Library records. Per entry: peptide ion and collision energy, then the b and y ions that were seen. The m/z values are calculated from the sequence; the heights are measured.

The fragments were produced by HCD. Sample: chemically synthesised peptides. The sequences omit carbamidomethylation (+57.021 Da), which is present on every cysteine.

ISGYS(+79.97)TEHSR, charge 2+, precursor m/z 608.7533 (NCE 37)
1. 175.119; 44 = y(1)
2. 201.123; 37 = b(2)
3. 258.145; 9 = b(3)
4. 262.151; 46 = y(2)
5. 315.154; 5 = y(5) 2+
6. 398.653; 5 = y(6) 2+
7. 399.210; 100 = y(3)
8. 478.181; 3 = b(8) 2+
9. 508.695; 10 = y(8) 2+
10. 528.253; 50 = y(4)
11. 552.211; 20 = y(9) 2+
12. 629.300; 70 = y(5)
13. 796.299; 19 = y(6)
14. 1016.383; 12 = y(8)
15. 1103.415; 11 = y(9)

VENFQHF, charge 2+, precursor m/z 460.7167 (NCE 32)
1. 166.086; 19 = y(1)
2. 229.118; 39 = b(2)
3. 303.145; 100 = y(2)
4. 431.204; 12 = y(3)
5. 578.272; 11 = y(4)
6. 692.315; 35 = y(5)
7. 821.358; 23 = y(6)

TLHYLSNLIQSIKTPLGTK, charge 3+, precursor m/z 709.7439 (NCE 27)
1. 147.113; 26 = y(1)
2. 215.139; 18 = b(2)
3. 305.182; 14 = y(3)
4. 352.198; 86 = b(3)
5. 515.261; 18 = b(4)
6. 515.319; 20 = y(5)
7. 528.298; 12 = b(9) 2+
8. 536.822; 18 = y(10) 2+
9. 616.366; 26 = y(6)
10. 628.345; 16 = b(5)
11. 649.906; 8 = y(12) 2+
12. 692.385; 18 = b(12) 2+
13. 744.461; 24 = y(7)
14. 750.443; 22 = y(14) 2+
15. 806.985; 60 = y(15) 2+
16. 829.420; 20 = b(7)
17. 888.517; 100 = y(16) 2+
18. 942.504; 60 = b(8)
19. 944.578; 32 = y(9)
20. 957.046; 34 = y(17) 2+
21. 1055.588; 24 = b(9)
22. 1072.636; 34 = y(10)

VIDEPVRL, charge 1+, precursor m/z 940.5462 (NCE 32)
1. 288.203; 2 = y(2)
2. 328.187; 5 = b(3)
3. 457.229; 4 = b(4)
4. 484.324; 46 = y(4)
5. 613.367; 100 = y(5)
6. 728.394; 2 = y(6)
7. 809.452; 7 = b(7)

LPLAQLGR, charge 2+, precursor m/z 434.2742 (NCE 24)
1. 211.144; 13 = b(2)
2. 232.140; 2 = y(2)
3. 324.228; 3 = b(3)
4. 329.206; 2 = y(6) 2+
5. 345.224; 3 = y(3)
6. 377.732; 100 = y(7) 2+
7. 395.265; 2 = b(4)
8. 473.283; 8 = y(4)
9. 544.320; 24 = y(5)
10. 657.404; 29 = y(6)
11. 754.457; 14 = y(7)

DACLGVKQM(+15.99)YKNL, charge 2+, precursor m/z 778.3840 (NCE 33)
1. 132.102; 2 = y(1)
2. 187.071; 16 = b(2)
3. 246.145; 9 = y(2)
4. 347.102; 100 = b(3)
5. 374.240; 18 = y(3)
6. 436.718; 2 = b(8) 2+
7. 460.186; 7 = b(4)
8. 510.236; 2 = b(9) 2+
9. 517.208; 22 = b(5)
10. 520.284; 2 = y(8) 2+
11. 537.303; 5 = y(4)
12. 548.795; 3 = y(9) 2+
13. 605.337; 3 = y(10) 2+
14. 616.276; 11 = b(6)
15. 655.815; 3 = b(11) 2+
16. 684.339; 4 = y(5)
17. 685.352; 6 = y(11) 2+
18. 712.837; 10 = b(12) 2+
19. 720.871; 2 = y(12) 2+
20. 744.371; 1 = b(7)
21. 812.397; 2 = y(6)
22. 872.429; 6 = b(8)
23. 940.492; 7 = y(7)
24. 1019.465; 6 = b(9)
25. 1039.560; 2 = y(8)
26. 1096.582; 10 = y(9)
27. 1182.528; 4 = b(10)
28. 1209.666; 3 = y(10)

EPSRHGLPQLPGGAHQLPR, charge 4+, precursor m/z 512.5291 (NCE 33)
1. 175.119; 7 = y(1)
2. 272.172; 13 = y(2)
3. 311.507; 6 = y(9) 3+
4. 325.690; 11 = y(5) 2+
5. 332.662; 3 = b(6) 2+
6. 361.209; 2 = y(6) 2+
7. 385.256; 10 = y(3)
8. 389.204; 3 = b(7) 2+
9. 389.720; 7 = y(7) 2+
10. 418.230; 15 = y(8) 2+
11. 424.239; 28 = y(12) 3+
12. 437.730; 6 = b(8) 2+
13. 466.757; 100 = y(9) 2+
14. 501.759; 4 = b(9) 2+
15. 513.314; 24 = y(4)
16. 523.299; 21 = y(10) 2+
17. 558.301; 1 = b(10) 2+
18. 587.328; 3 = y(11) 2+
19. 635.854; 10 = y(12) 2+
20. 650.373; 11 = y(5)
21. 664.316; 4 = b(6)
22. 777.400; 15 = b(7)
23. 778.432; 8 = y(7)
24. 835.453; 13 = y(8)
25. 932.506; 51 = y(9)
26. 1045.590; 8 = y(10)

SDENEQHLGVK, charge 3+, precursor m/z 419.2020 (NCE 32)
1. 147.113; 100 = y(1)
2. 203.066; 90 = b(2)
3. 246.181; 16 = y(2)
4. 277.176; 11 = y(5) 2+
5. 303.203; 98 = y(3)
6. 332.109; 5 = b(3)
7. 341.206; 3 = y(6) 2+
8. 405.727; 9 = y(7) 2+
9. 416.287; 76 = y(4)
10. 462.749; 29 = y(8) 2+
11. 527.270; 10 = y(9) 2+
12. 553.346; 71 = y(5)
13. 584.783; 14 = y(10) 2+
14. 681.404; 31 = y(6)
15. 810.447; 32 = y(7)
16. 924.490; 19 = y(8)
17. 1010.417; 2 = b(9)

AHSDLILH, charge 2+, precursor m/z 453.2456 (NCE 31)
1. 156.077; 100 = y(1)
2. 209.103; 55 = b(2)
3. 269.161; 31 = y(2)
4. 296.135; 5 = b(3)
5. 382.245; 3 = y(3)
6. 411.162; 10 = b(4)
7. 417.727; 16 = y(7) 2+
8. 495.329; 3 = y(4)
9. 524.246; 20 = b(5)
10. 610.356; 4 = y(5)
11. 637.330; 12 = b(6)
12. 697.388; 14 = y(6)
13. 750.414; 2 = b(7)

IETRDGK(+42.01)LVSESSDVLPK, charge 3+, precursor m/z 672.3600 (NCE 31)
1. 147.113; 20 = y(1)
2. 243.134; 14 = b(2)
3. 244.166; 77 = y(2)
4. 357.250; 21 = y(3)
5. 421.722; 42 = b(7) 2+
6. 456.318; 13 = y(4)
7. 478.264; 16 = b(8) 2+
8. 500.283; 4 = b(4)
9. 615.310; 3 = b(5)
10. 658.377; 13 = y(6)
11. 745.409; 40 = y(7)
12. 842.437; 88 = b(7)
13. 874.452; 24 = y(8)
14. 886.973; 16 = y(16) 2+
15. 951.494; 10 = y(17) 2+
16. 955.521; 81 = b(8)
17. 961.484; 100 = y(9)
18. 1054.589; 18 = b(9)
19. 1060.552; 22 = y(10)
20. 1173.636; 3 = y(11)

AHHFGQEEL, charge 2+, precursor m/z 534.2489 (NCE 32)
1. 132.102; 61 = y(1)
2. 209.103; 37 = b(2)
3. 261.145; 7 = y(2)
4. 275.630; 6 = b(5) 2+
5. 339.659; 57 = b(6) 2+
6. 346.162; 73 = b(3)
7. 390.187; 37 = y(3)
8. 404.180; 100 = b(7) 2+
9. 468.702; 48 = b(8) 2+
10. 493.231; 34 = b(4)
11. 550.252; 23 = b(5)
12. 678.311; 73 = b(6)
13. 807.353; 78 = b(7)
14. 859.394; 7 = y(7)
15. 936.396; 45 = b(8)

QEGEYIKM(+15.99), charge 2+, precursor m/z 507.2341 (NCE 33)
1. 166.053; 51 = y(1)
2. 258.108; 10 = b(2)
3. 294.148; 100 = y(2)
4. 407.232; 30 = y(3)
5. 570.296; 41 = y(4)
6. 607.236; 3 = b(5)
7. 699.338; 3 = y(5)
8. 756.360; 27 = y(6)
9. 885.402; 5 = y(7)

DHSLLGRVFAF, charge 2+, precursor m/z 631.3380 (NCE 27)
1. 166.086; 31 = y(1)
2. 237.123; 16 = y(2)
3. 253.093; 100 = b(2)
4. 340.125; 31 = b(3)
5. 384.192; 5 = y(3)
6. 390.212; 5 = b(7) 2+
7. 439.746; 14 = b(8) 2+
8. 453.209; 22 = b(4)
9. 483.260; 2 = y(4)
10. 513.280; 42 = b(9) 2+
11. 548.799; 70 = b(10) 2+
12. 566.293; 23 = b(5)
13. 573.825; 27 = y(10) 2+
14. 623.315; 8 = b(6)
15. 639.361; 3 = y(5)
16. 696.383; 58 = y(6)
17. 779.416; 3 = b(7)
18. 809.467; 53 = y(7)
19. 878.484; 9 = b(8)
20. 922.551; 38 = y(8)
21. 1009.583; 95 = y(9)
22. 1025.553; 8 = b(9)
23. 1096.590; 6 = b(10)

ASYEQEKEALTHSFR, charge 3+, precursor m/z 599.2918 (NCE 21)
1. 159.076; 29 = b(2)
2. 273.643; 43 = y(4) 2+
3. 324.167; 57 = y(5) 2+
4. 380.709; 14 = y(6) 2+
5. 409.219; 29 = y(3)
6. 416.227; 43 = y(7) 2+
7. 451.182; 14 = b(4)
8. 518.733; 29 = b(9) 2+
9. 544.796; 29 = y(9) 2+
10. 546.278; 71 = y(4)
11. 575.275; 29 = b(10) 2+
12. 609.317; 29 = y(10) 2+
13. 647.326; 57 = y(5)
14. 673.347; 43 = y(11) 2+
15. 737.868; 71 = y(12) 2+
16. 760.410; 14 = y(6)
17. 819.400; 100 = y(13) 2+
18. 862.916; 29 = y(14) 2+
19. 965.421; 29 = b(8)
20. 1036.458; 29 = b(9)